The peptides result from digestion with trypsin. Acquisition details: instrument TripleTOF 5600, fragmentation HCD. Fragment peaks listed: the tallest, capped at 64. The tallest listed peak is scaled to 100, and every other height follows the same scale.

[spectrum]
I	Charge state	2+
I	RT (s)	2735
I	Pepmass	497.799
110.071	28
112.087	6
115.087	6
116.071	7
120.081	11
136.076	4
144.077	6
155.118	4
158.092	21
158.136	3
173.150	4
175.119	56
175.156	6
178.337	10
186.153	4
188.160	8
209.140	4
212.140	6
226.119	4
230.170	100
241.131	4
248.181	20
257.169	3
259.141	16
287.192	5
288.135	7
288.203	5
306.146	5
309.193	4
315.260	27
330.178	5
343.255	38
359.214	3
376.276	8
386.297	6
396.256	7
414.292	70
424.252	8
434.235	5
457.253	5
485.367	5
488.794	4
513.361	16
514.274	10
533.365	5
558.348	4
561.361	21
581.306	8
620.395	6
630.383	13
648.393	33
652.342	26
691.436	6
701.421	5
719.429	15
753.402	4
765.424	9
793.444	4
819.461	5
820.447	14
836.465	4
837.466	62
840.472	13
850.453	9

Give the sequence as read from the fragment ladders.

Neutral mass 993.583 Da (precursor m/z 497.799, 2+).

y ladder as read from the C-terminus, with water plus a proton (19.018) as the base:
y1 175.119: +156.101 = R
y? 434.235: +259.116 = a gap, perhaps C(+57.02) + V, or M + Q
y? 581.306: +147.071 = F
y? 652.342: +71.036 = A
Whole peptide (MH+) minus the last y ion: 342.25 = L/I with the terminal +229.16

b fragments, read from the N-terminus, starting with one proton (1.007):
b1 343.255: +342.248 = L/I with the terminal +229.16
b2 414.292: +71.037 = A
b3 561.361: +147.069 = F
b4 648.393: +87.032 = S
b5 719.429: +71.036 = A
MH+ minus water minus the last b ion: 257.15 = a gap, perhaps R + T

Across the two ladders, b 719.429 to the complement of y 175.119: 101.05 = T

Result: (tmt)-IAFSATR, 993.581 Da (calculated). The ladders do not distinguish L from I.

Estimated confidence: firm
Fragment annotation: 230.170: intact tag | 414.292: b2 | 175.119: y1 | 343.255: b1 | 648.393: b4 | 315.260: a1 | 652.342: y6 | 561.361: b3 | 158.092: y1-NH3 | 259.141: y2-NH3 | 719.429: b5 | 630.383: b4-H2O | 120.081: Imm-F | 581.306: y5 | 288.135: int. AFS-H2O | 386.297: a2 | 620.395: a4 | 112.087: Imm-R-NH3 | 691.436: a5 | 306.146: int. AFS | 434.235: y4 | 701.421: b5-H2O | 533.365: a3 | 330.178: y3-NH3 | 488.794: parent-H2O++